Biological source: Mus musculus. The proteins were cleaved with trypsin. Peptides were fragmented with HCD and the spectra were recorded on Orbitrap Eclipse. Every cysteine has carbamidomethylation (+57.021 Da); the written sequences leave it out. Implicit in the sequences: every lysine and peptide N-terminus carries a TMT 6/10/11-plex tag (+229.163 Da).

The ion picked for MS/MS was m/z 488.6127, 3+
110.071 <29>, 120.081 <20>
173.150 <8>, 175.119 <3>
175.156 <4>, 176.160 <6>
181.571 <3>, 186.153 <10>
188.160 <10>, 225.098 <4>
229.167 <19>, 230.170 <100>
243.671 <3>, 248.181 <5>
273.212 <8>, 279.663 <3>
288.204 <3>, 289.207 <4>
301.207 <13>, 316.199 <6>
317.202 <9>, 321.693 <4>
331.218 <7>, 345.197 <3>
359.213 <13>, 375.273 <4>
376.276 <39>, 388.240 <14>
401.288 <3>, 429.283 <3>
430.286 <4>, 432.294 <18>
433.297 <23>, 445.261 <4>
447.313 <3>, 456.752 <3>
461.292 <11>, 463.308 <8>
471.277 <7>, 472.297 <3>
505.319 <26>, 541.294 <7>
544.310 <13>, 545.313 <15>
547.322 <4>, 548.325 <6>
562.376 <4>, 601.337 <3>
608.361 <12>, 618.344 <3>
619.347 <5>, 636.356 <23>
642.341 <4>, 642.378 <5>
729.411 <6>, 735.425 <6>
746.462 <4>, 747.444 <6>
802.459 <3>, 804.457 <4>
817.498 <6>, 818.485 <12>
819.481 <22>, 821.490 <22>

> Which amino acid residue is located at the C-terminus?
Lysine (K).

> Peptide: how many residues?
The peptide is 9 residues long.

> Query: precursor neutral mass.
1462.816 Da. Working: subtract the proton mass 1.00728 from the m/z, then multiply by 3.

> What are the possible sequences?
ASTFVSHEK 99%

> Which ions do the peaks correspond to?
376.276	y1
505.319	y2
642.378	y3
321.693	y3 2+
729.411	y4
301.207	b1
388.240	b2
636.356	b4
735.425	b5
471.277	b3-H2O
618.344	b4-H2O
273.212	a1
461.292	a3
608.361	a4
110.071	imm. H
120.081	imm. F
230.170	intact tag

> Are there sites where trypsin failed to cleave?
None present.

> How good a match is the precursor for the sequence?
Theory gives m/z 488.6135; the error is then -1.6 ppm.